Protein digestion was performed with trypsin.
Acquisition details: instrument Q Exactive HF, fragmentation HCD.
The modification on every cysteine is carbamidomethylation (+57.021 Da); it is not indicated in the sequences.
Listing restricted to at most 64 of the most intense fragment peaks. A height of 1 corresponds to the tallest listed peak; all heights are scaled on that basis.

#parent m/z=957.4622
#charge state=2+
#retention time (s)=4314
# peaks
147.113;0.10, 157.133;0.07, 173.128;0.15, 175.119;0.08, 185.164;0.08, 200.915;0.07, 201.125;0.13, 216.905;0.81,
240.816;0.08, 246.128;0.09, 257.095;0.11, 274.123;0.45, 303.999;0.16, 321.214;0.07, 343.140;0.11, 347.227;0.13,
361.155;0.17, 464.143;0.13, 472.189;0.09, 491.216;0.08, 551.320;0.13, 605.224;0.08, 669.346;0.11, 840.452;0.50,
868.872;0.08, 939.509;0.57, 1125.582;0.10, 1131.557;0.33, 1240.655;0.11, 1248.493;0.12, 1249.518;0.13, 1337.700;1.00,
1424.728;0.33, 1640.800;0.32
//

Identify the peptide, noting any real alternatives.
LCSESPDSVVSTTGFSIK (prob. 0.99)

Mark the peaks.
147.11 y1
347.23 y3
551.32 y5
840.45 y8
939.51 y9
1240.66 y12
1337.70 y13
669.35 y13++
1424.73 y14
1640.80 y16
274.12 b2
361.16 b3
343.14 b3-H2O
472.19 b4-H2O
246.13 a2
173.13 internal SI-CO
201.13 internal SI
464.14 internal CSES

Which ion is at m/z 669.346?
Assignment for m/z 669.346: y13++, i.e. the last 13 residues (PDSVVSTTGFSIK), charge 2+.